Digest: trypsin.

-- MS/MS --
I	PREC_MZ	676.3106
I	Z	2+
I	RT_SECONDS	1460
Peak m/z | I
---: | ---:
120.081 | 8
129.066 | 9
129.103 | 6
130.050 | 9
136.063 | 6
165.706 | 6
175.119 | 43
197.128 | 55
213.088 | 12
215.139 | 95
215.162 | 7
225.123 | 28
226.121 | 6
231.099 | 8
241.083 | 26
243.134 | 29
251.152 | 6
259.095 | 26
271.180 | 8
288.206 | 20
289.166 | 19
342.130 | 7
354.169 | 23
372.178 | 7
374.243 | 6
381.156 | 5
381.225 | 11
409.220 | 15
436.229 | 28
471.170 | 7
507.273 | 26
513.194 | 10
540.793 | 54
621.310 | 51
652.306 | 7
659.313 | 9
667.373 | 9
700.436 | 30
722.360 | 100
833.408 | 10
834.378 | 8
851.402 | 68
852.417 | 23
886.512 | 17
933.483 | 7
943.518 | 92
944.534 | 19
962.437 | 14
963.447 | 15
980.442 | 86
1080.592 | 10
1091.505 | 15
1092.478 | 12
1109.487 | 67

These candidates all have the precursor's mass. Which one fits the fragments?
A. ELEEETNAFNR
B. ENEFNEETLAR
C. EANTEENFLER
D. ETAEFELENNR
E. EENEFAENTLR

A = ELEEETNAFNR.

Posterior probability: 99%
Fragment assignments: [(120.081, "Imm-F"), (175.119, "y_1"), (213.088, "internal-ET-H2O"), (215.139, "a_2"), (225.123, "b_2-H2O"), (231.099, "internal-ET"), (241.083, "internal-EE-H2O"), (243.134, "b_2"), (259.095, "internal-EE"), (289.166, "y_2"), (354.169, "b_3-H2O"), (372.178, "b_3"), (436.229, "y_3"), (507.273, "y_4"), (621.310, "y_5"), (722.360, "y_6"), (834.378, "y_7-NH3"), (851.402, "y_7"), (962.437, "y_8-H2O"), (963.447, "y_8-H2O 13C"), (980.442, "y_8"), (1109.487, "y_9")]
Probably co-isolated: ASLHGGEPTTIIR (2+, m/z 676.37): y_2 288.206, b_4 409.220, b_7 652.306, y_6 700.436, y_9 943.518